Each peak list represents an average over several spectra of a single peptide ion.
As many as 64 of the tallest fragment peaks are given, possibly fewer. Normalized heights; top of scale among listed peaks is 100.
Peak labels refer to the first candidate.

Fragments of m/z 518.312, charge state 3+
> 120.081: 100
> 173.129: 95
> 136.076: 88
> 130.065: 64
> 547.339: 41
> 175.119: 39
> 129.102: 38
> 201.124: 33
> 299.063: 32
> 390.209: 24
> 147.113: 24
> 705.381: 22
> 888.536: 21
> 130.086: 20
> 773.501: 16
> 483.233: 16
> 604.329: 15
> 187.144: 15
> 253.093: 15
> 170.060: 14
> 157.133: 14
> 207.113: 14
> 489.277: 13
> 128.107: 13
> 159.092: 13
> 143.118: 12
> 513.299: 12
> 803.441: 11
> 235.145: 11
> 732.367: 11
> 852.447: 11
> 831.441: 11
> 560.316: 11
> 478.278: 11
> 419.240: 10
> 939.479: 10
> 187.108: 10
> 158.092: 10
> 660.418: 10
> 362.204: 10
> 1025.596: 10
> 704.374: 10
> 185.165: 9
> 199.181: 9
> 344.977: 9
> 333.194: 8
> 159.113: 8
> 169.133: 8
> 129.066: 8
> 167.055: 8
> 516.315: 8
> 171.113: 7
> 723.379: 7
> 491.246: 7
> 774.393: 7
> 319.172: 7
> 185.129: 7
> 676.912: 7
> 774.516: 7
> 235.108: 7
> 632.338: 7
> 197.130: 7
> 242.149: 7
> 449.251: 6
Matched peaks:
120.081,Imm-F
129.102,y1-H2O
130.086,y1-NH3
147.113,y1
173.129,a2
201.124,b2
333.194,b6²⁺
513.299,y8²⁺
547.339,y4
660.418,y5
676.912,y11²⁺
773.501,y6
774.516,y6 13C
888.536,y7
1025.596,y8
Putative peptide: SIITIHDLLPFRK
P(correct): 99%
Modified residues: none
Theoretical neutral mass: 1551.9137 Da
Matched intensity: 39%
Bond coverage: 7 of 12
Stretches of unproven order: S1-I2, I3-I5, P10-R12

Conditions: Organism(s): Escherichia coli. Frag. method: HCD.